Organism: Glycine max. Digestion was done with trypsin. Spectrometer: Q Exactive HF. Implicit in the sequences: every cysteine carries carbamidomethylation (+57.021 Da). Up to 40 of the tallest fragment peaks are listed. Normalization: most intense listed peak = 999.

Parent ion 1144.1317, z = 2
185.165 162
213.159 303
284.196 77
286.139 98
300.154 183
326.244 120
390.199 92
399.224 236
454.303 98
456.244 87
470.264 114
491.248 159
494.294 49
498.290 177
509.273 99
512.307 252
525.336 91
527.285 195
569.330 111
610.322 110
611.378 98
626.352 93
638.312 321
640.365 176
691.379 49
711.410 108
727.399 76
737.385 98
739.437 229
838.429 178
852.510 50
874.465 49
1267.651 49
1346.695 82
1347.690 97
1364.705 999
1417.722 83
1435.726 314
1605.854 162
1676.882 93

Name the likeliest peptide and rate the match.
1) LVIADVAGLAPGTGTLTVFTNEK, 99%

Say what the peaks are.
185.165 a2, 213.159 b2, 284.196 int(VIA), 286.139 int(ADV), 300.154 int(IAD), 326.244 b3, 390.199 y3, 399.224 int(VIAD), 491.248 y4, 494.294 b5-H2O, 512.307 b5, 527.285 int(PGTGTL), 611.378 b6, 638.312 y5, 737.385 y6, 739.437 b8, 838.429 y7, 852.510 b9, 1267.651 y12, 1346.695 y13-H2O, 1347.690 y13-NH3, 1364.705 y13, 1417.722 y14-H2O, 1435.726 y14, 1605.854 y16, 1676.882 y17

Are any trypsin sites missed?
None present.

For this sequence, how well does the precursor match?
Against the calculated m/z of 1144.1308, the error is +0.8 ppm.

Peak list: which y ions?
y3, y4, y5, y6, y7, y12, y13, y14, y16 and y17.

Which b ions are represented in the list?
b2, b3, b5, b6, b8 and b9.